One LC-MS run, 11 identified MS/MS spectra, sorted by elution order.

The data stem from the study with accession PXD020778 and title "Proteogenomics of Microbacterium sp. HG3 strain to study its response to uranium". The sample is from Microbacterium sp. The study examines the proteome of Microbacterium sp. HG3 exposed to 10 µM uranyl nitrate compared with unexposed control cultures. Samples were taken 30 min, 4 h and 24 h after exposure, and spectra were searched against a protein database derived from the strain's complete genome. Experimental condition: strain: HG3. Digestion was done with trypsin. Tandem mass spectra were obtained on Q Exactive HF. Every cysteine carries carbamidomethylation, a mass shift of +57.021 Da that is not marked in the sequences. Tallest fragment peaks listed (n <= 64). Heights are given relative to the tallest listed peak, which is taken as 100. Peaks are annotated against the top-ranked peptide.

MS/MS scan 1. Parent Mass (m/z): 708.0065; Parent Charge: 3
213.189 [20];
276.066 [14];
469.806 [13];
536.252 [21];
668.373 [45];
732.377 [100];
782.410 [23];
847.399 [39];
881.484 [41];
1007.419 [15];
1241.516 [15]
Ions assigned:
732.377 y7
668.373 y7-64
881.484 b9
847.399 y8
782.410 b8
536.252 y5
1007.419 y9
1241.516 y11
276.066 internal-CD
Candidate: VKASNPNAVYACDPVM(+15.99)GNAK
Posterior probability: 90%
Explained intensity: 90% | Observed mass: 2120.998 Da

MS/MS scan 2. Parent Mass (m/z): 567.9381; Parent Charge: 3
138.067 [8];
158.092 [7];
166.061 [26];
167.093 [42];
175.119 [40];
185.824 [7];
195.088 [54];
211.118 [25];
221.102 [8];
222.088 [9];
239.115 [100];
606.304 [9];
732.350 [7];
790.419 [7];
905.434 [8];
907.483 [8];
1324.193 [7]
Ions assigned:
239.115 b2
175.119 y1
211.118 a2
606.304 y5
221.102 b2-18
905.434 y8
732.350 y13^2+
790.419 y7
158.092 y1-17
Candidate: THSDEARDALTQAMR
Posterior probability: 90%
Explained intensity: 57% | Observed mass: 1700.792 Da

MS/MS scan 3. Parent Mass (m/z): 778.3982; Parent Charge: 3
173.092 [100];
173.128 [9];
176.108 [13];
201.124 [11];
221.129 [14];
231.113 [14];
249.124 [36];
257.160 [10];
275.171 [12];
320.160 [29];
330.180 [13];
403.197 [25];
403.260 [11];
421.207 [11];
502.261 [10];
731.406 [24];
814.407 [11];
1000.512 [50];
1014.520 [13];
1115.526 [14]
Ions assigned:
173.092 b2
1000.512 y9
249.124 internal-FT
320.160 b3
403.197 b4-18
731.406 y6
1115.526 y10
231.113 internal-FT-18
221.129 internal-FT-28
275.171 y2
421.207 b4
201.124 internal-TV
403.260 y3
257.160 y2-18
502.261 b5-18
173.128 internal-TV-28
Candidate: TAFTVTGDRVAVDGPDAEQKQK
Posterior probability: 90%
Explained intensity: 89% | Observed mass: 2332.173 Da

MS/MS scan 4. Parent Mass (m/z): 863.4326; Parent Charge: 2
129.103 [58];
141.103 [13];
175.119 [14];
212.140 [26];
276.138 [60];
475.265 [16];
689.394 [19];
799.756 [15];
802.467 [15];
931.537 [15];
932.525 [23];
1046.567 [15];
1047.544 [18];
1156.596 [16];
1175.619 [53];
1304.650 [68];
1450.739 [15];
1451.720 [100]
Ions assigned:
276.138 b2
212.140 b2-64
689.394 y7
1156.596 y11-18
475.265 y5
931.537 y9
1450.739 y13
802.467 y8
1046.567 y10
175.119 y1
Candidate: M(+15.99)KFEQDELTISGGVR
Posterior probability: 90%
Explained intensity: 38% | Source protein: Chorismate synthase (aroC, A0ACD4BB37) | Observed mass: 1724.851 Da

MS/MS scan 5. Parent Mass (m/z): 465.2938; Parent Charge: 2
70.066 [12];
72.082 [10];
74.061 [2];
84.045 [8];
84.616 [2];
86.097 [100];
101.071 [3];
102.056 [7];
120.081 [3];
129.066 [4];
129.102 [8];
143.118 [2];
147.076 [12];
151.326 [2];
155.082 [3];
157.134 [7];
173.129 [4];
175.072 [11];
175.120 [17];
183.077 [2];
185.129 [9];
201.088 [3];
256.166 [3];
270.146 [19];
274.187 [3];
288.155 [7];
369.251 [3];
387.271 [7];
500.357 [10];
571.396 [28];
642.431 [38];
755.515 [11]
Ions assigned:
86.097 immonium L/I
642.431 y6
571.396 y5
270.146 b3-18
175.120 y1
147.076 a2
175.072 b2
755.515 y7
500.357 y4
72.082 immonium V
185.129 internal-LA
387.271 y3
288.155 b3
157.134 internal-LA-28
274.187 y2
369.251 internal-LAAL
256.166 internal-LAA
Candidate: SSLAALLVR
Posterior probability: 99%
Explained intensity: 82% | Observed mass: 928.573 Da

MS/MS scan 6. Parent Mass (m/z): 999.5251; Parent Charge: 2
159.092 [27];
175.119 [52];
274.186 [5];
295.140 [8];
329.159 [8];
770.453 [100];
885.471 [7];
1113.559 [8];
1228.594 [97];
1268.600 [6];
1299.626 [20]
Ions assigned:
770.453 y7
1228.594 b11
175.119 y1
159.092 immonium W
1299.626 b12
1113.559 b10
329.159 b3
885.471 y8
1268.600 y11-17
274.186 y2
Candidate: AAWASLIERDDAPNTIVR
Posterior probability: 90%
Explained intensity: 98% | Observed mass: 1997.036 Da

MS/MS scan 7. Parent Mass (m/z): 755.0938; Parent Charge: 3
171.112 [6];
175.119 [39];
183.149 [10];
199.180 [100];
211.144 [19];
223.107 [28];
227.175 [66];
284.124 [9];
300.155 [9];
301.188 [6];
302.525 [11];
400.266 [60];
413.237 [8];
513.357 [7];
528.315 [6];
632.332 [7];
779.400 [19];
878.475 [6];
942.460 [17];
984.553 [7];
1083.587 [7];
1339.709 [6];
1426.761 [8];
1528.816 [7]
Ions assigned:
199.180 a2
227.175 b2
400.266 y3
175.119 y1
211.144 internal-PL
183.149 internal-PL-28
284.124 internal-GEP
300.155 internal-IGE
413.237 internal-LIGE
1426.761 y12
513.357 y4
984.553 y8
171.112 internal-IG
Candidate: ILIGEPLTSQQVDDQLLPKR
Posterior probability: 90%
Explained intensity: 74% | Observed mass: 2262.260 Da

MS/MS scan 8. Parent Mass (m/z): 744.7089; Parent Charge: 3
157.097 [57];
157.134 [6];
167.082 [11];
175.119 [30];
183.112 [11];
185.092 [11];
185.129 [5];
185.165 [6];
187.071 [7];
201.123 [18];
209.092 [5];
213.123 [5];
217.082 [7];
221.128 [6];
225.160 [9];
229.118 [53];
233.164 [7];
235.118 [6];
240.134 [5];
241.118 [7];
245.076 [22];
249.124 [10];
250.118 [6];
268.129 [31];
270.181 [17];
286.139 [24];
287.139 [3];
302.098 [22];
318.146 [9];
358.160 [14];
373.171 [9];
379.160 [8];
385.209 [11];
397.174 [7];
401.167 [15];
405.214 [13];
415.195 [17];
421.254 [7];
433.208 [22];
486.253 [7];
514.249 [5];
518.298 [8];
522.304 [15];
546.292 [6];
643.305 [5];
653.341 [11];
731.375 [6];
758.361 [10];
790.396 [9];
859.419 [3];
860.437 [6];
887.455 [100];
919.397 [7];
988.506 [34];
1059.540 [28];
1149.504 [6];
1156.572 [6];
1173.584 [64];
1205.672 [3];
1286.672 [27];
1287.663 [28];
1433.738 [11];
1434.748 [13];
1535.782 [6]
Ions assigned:
887.455 y7
1173.584 b11
157.097 b2
229.118 internal-LD
988.506 y8
268.129 internal-PST-18
175.119 y1
1059.540 b10
1286.672 y11
286.139 internal-PST
245.076 internal-DE
433.208 internal-PSTF
201.123 internal-LD-28
270.181 b3
522.304 y4
358.160 internal-LDE
1434.748 y12 isotope
653.341 y5
185.092 internal-PS
385.209 b4
1433.738 y12
167.082 internal-PS-18
249.124 internal-TF
790.396 y6
217.082 internal-DE-28
486.253 a5
421.254 y3
546.292 internal-PSTFI
221.128 internal-TF-28
235.118 internal-PH
1156.572 b11-17
514.249 b5
Candidate: GVLDEPSTFINATPHMTFVR
Posterior probability: 99%
Explained intensity: 72% | Source protein: Probable malate:quinone oxidoreductase (mqo, A0A2T7W5Q0) | Observed mass: 2231.105 Da

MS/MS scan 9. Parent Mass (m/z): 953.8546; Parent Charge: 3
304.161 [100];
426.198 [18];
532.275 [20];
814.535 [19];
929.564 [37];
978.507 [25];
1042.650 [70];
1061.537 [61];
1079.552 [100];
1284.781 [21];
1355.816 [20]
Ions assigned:
1079.552 b9
1042.650 y9
1061.537 b9-18
929.564 y8
978.507 b8
1284.781 y11
1355.816 y12
814.535 y7
426.198 internal-PAEQ
Candidate: HLLRDDDLTPAEQAEILDLAIELKK
Posterior probability: 90%
Explained intensity: 76% | Observed mass: 2858.542 Da

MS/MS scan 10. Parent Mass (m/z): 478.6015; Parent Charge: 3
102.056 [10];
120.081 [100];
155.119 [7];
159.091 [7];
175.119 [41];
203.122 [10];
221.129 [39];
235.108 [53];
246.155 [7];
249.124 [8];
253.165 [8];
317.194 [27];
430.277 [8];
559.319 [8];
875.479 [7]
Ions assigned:
120.081 immonium F
235.108 a2
175.119 y1
317.194 y3
102.056 immonium E
430.277 y4
559.319 y5
875.479 b7
246.155 y2
Candidate: DFLRPVFELAAR
Posterior probability: 90%
Explained intensity: 77% | Observed mass: 1432.783 Da

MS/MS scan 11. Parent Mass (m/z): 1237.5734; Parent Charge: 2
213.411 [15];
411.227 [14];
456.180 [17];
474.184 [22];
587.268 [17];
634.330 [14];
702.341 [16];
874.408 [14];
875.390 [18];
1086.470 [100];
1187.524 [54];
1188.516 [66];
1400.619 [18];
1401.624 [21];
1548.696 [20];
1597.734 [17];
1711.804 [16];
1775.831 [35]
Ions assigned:
1086.470 y9
1187.524 y10
474.184 b5
1401.624 y12 isotope
1400.619 y12
456.180 b5-18
587.268 b6
702.341 y5
411.227 y3
874.408 y7
Candidate: DTEGALLNLM(+15.99)NVTPDGDYQTYK
Posterior probability: 90%
Explained intensity: 59% | Observed mass: 2473.132 Da